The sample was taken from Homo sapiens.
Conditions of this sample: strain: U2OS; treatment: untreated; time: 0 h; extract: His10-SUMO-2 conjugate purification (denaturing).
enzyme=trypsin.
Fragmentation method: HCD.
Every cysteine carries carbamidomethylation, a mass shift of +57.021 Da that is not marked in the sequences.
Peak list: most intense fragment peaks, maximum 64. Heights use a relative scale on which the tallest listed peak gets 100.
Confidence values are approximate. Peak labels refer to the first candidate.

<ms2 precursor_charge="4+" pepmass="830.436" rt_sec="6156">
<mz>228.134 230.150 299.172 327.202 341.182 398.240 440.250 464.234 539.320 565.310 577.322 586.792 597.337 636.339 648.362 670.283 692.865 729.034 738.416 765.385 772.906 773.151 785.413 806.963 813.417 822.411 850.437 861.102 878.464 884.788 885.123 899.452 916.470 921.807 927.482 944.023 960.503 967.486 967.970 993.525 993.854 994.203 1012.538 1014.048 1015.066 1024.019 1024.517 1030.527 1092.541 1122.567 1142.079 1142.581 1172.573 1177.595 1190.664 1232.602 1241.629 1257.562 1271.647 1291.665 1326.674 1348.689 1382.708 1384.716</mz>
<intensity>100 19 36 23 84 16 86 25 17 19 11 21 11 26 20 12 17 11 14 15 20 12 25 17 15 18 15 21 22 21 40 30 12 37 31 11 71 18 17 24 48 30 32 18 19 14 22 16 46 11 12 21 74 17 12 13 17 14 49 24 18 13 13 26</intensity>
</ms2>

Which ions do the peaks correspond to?
- y4, 464.234
- y5 +L, 577.322
- y6 +A, 648.362
- y7 +H, 785.413
- y8 +N, 899.452
- y9 +L, 1012.538
- y10 +C, 1172.573
- y10²⁺, 586.792
- y11 +V, 1271.647
- y12 +L, 1384.716
- y12²⁺, 692.865
- y17²⁺, 967.486
- y18²⁺ +L, 1024.019
- y19²⁺ +H, 1092.541
- y20²⁺ +V, 1142.079
- y21²⁺ +A, 1177.595
- y22²⁺ +Q, 1241.629
- y23³⁺ +V, 861.102
- y24²⁺ +A, 1326.674
- y24³⁺, 884.788
- y25³⁺ +Q, 927.482
- y26³⁺ +V, 960.503
- y27³⁺ +V, 993.525
- b3 +(ac)-AVQ, 341.182
- b4 +V, 440.250
- b5 +V, 539.320
- b7 +QA, 738.416
- y22-H2O²⁺, 1232.602
- b16-NH3²⁺, 850.437
- int. VQ, 228.134
- int. VQA, 299.172
- int. VQV, 327.202
- int. VVQA, 398.240
- y24³⁺ 13C, 885.123
- y27³⁺ 13C, 993.854
- y18²⁺ 13C, 1024.517
- y20²⁺ 13C, 1142.581

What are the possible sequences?
(ac)-AVQVVQAVQAVHLESDAFLVCLNHALSTEK [99%]